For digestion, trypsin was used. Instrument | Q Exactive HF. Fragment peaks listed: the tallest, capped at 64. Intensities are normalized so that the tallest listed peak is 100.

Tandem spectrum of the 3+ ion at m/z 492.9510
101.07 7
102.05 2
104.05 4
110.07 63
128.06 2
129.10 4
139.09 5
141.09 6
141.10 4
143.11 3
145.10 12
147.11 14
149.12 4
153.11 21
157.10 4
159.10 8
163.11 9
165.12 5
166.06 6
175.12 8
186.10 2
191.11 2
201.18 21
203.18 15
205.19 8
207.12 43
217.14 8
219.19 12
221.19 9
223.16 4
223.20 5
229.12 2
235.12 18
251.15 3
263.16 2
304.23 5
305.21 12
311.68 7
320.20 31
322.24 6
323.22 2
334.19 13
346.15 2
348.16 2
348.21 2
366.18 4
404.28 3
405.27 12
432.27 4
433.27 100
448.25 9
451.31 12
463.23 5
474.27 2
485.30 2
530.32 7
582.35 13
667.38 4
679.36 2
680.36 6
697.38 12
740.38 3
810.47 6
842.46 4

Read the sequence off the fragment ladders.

For the precursor at m/z 492.9510 in charge state 3+, the neutral mass is 1475.831 Da.

y-ion series, C-terminus onward, starting at 19.018 (water plus a proton):
y1 451.31: +432.29 = K(+304.21)
y2 582.35: +131.04 = M
y3 697.38: +115.03 = D
y4 810.47: +113.09 = L/I
Going from the last y ion to the whole peptide (MH+): 666.37 = a gap, left open

b ions, from the N-terminus, starting at a proton (1.007):
b1 433.27: +432.26 = Q with the terminal +304.21
b2 530.32: +97.05 = P
b3 667.38: +137.06 = H

This spectrum was matched to (+304.21)-QPHLDMK(+304.21), which has a computed mass of 1475.838 Da. These steps cannot tell L from I.

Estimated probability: 99%
Ions assigned: 101.07 -> imm(Q); 104.05 -> imm(M); 110.07 -> imm(H); 207.12 -> internal PH-CO; 223.16 -> internal HL-CO; 229.12 -> internal LD; 235.12 -> internal PH; 251.15 -> internal HL; 334.19 -> b3++; 405.27 -> a1+; 433.27 -> b1+; 448.25 -> b5++; 451.31 -> y1+; 463.23 -> internal PHLD; 474.27 -> y5++; 530.32 -> b2+; 582.35 -> y2+; 667.38 -> b3+; 679.36 -> y3-H2O+; 680.36 -> y3-NH3+; 697.38 -> y3+; 810.47 -> y4+